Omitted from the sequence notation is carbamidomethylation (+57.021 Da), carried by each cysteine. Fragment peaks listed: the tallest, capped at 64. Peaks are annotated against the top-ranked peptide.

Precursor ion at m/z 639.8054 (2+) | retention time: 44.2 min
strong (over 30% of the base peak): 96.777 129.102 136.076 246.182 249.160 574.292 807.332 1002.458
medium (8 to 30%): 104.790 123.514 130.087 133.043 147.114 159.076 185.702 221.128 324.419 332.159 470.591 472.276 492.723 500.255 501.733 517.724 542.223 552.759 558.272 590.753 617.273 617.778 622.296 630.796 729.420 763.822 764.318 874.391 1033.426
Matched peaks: 147.11: y1; 246.18: y2; 472.28: y4; 874.39: y7; 1002.46: y8; 501.73: y8^2; 558.27: y9^2; 542.22: b4; 807.33: b6; 1033.43: b8; 129.10: y1-18; 130.09: y1-17; 492.72: y8-18^2; 249.16: a2; 630.80: precursor-18^2; 136.08: imm Y
Suggested sequence: YIQDQHPEVK plus a sodium ion in place of a proton (+21.982 Da), site not determined (90%)
Protein match: ABC transporter arginine-binding protein 1 (artJ, P30860)
Location: 140-149
Organism: Escherichia coli

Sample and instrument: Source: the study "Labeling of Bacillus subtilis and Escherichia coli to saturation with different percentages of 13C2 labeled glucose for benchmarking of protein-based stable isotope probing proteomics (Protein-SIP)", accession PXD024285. Organisms in this study: Escherichia coli and Bacillus subtilis subsp. subtilis 6051-HGW. Sample details: strain: K12; material: cells; medium: M9 minimal medium with glucose; treatment: glucose-2-13C labeling; dose: 0% 13C2 glucose (natural abundance). The digestion used trypsin. Instrument: Q Exactive Plus, HCD.